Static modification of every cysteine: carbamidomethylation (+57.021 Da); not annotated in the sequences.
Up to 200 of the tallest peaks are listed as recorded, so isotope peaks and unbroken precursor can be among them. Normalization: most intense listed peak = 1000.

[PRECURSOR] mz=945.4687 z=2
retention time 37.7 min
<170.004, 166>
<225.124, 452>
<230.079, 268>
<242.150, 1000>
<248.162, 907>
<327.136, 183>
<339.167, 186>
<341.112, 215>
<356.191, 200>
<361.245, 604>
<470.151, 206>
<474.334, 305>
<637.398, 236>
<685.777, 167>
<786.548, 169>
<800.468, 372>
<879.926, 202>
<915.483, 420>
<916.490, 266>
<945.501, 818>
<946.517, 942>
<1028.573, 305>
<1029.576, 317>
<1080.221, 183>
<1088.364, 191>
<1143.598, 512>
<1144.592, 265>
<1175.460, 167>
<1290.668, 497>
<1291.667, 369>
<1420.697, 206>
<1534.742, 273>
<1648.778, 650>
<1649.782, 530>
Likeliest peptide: IQNDEFDLDYYIITK (0.99)
Chemical formula: C87H128N18O29; Error: +7.1 ppm
Annotation: y2 +TK = 248.162; y3 +I = 361.245; y4 +I = 474.334; y5 +Y = 637.398; y6 +Y = 800.468; y7 +D = 915.483; y8 +L = 1028.573; y9 +D = 1143.598; y10 +F = 1290.668; y12 +DE = 1534.742; y13 +N = 1648.778; b2 +IQ = 242.150; b3 +N = 356.191; y14-H2O++ = 879.926; b2-NH3 = 225.124; b3-NH3 = 339.167; int ND = 230.079; int YY = 327.136; y7 13C = 916.490; y8 13C = 1029.576; y9 13C = 1144.592; y10 13C = 1291.667; y13 13C = 1649.782

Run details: Biotin labelling (50 µM); streptavidin bead enrichment; SP3 tryptic digestion; nanoLC on HSS-T3 C18 with a 40-min gradient; Orbitrap Exploris 480 positive-mode DDA Top10; label-free quantification in MaxQuant; three technical replicates. Conditions of this sample: organism: Plasmodium falciparum; strain: NF54; extract: streptavidin pull-down of biotinylated proteins; method: nanoLC-MS/MS Orbitrap Exploris 480 DDA positive mode. Digestion protease: trypsin. Fragmentation was carried out by HCD.